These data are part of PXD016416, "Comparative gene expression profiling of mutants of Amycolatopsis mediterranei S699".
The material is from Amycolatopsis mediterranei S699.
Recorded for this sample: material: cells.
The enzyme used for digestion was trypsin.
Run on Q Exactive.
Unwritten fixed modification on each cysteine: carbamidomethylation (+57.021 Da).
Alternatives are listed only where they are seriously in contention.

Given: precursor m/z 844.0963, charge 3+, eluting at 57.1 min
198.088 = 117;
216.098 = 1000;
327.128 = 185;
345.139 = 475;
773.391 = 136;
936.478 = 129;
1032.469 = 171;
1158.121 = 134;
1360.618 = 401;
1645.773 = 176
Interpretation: NTEVQSLITALGTGIHDEFDLEK
Assignment confidence: possible
Observed mass: 2529.267 Da
Assignments: y8 (1032.469); y12 (1360.618); y17^2 (936.478); b2 (216.098); b3 (345.139); b2-18 (198.088); b3-18 (327.128)